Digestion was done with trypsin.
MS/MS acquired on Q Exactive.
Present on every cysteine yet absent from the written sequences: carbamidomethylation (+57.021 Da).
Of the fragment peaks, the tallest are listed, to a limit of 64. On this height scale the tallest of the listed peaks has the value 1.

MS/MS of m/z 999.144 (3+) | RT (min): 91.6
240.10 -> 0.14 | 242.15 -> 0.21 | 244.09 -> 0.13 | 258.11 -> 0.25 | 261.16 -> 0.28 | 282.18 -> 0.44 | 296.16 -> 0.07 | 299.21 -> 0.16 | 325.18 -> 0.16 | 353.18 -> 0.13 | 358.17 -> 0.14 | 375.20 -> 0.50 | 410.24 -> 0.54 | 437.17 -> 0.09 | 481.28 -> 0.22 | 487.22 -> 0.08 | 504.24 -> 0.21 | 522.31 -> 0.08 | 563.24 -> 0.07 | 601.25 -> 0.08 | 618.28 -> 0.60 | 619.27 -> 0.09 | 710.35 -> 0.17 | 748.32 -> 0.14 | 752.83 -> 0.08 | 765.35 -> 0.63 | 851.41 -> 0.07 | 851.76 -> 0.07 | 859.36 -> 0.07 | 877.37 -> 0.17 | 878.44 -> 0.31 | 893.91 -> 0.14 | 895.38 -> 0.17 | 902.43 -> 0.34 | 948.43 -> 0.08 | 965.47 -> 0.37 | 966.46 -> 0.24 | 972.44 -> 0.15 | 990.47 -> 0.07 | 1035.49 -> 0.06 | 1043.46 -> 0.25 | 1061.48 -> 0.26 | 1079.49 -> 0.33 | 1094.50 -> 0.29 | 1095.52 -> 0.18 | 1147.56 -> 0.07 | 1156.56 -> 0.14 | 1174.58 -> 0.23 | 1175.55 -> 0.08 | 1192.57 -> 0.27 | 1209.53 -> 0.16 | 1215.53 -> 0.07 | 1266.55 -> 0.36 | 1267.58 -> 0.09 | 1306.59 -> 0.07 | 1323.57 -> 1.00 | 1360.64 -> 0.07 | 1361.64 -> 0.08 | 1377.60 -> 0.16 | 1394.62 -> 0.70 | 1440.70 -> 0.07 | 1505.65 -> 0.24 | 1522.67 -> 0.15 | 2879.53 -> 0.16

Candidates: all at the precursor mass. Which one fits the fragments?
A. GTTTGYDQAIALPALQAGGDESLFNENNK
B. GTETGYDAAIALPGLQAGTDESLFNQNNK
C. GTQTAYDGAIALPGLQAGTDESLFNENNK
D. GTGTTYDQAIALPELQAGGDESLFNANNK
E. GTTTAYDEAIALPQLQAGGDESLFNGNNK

Answer: A
Matched b and y ion counts: 17 for A, 2 for B, 9 for C, 6 for D and 3 for E.

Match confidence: firm
Peak assignments: 242.15 (internal LQ), 244.09 (internal DQ), 261.16 (y2), 282.18 (internal ALP), 358.17 (y3-NH3), 375.20 (y3), 410.24 (internal PALQ), 437.17 (internal TGYD), 481.28 (internal PALQA), 487.22 (y4-NH3), 504.24 (y4), 563.24 (b6-H2O), 601.25 (y5-NH3), 618.28 (y5), 748.32 (y6-NH3), 752.83 (y14-H2O++), 765.35 (y6), 877.37 (b9-H2O), 878.44 (y7), 893.91 (y17-NH3++), 895.38 (b9), 902.43 (y17++), 948.43 (y8-NH3), 965.47 (y8), 990.47 (b10-H2O), 1061.48 (b11-H2O), 1079.49 (b11), 1094.50 (y9), 1174.58 (b12-H2O), 1175.55 (b12-NH3), 1192.57 (b12), 1209.53 (y10), 1266.55 (y11), 1323.57 (y12), 1360.64 (b14), 1361.64 (b14 isotope), 1377.60 (y13-NH3), 1394.62 (y13), 1505.65 (y14-NH3), 1522.67 (y14)